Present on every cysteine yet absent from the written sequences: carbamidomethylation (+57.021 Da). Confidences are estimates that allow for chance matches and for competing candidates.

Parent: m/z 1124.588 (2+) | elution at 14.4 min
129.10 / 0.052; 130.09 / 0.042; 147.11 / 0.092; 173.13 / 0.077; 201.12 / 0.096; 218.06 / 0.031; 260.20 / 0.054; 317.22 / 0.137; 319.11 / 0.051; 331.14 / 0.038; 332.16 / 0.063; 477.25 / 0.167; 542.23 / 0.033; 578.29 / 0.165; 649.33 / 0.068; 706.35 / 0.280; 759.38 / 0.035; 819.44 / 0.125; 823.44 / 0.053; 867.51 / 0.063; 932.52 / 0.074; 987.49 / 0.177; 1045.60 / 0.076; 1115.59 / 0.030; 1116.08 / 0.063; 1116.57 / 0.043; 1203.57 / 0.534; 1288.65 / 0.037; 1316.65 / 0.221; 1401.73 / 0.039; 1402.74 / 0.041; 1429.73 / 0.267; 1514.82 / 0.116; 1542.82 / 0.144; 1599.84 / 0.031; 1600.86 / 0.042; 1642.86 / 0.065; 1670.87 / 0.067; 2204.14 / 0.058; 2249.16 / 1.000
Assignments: 129.10 y1-18, 130.09 y1-17, 147.11 y1, 173.13 a2, 201.12 b2, 218.06 internal-CG, 260.20 y2, 317.22 y3, 319.11 internal-TCG, 331.14 internal-CGL, 332.16 b3, 477.25 y4, 578.29 y5, 649.33 y6, 706.35 y7, 759.38 b7, 819.44 y8, 823.44 y15^2, 932.52 y9, 987.49 b9, 1045.60 y10, 1203.57 b11, 1288.65 a12, 1316.65 b12, 1401.73 a13, 1429.73 b13, 1514.82 a14, 1542.82 b14, 1599.84 b15, 1670.87 b16
Putative IDs:
1) TVMVGDRLDTDILLGATCGLK | almost certain, 99%
PTMs: only the fixed ones | Molecular formula: C95H166N26O32S2 | Calculated monoisotopic mass: 2247.1603 Da | Intensity explained: 70% | Cleavages seen: 15 of 20 | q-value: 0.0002 | Order not fixed by the main ion series: T1-V2, V4-D6, L8-D9, T10-D11

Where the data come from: Protein digestion was performed with trypsin. Run on Orbitrap Fusion Lumos.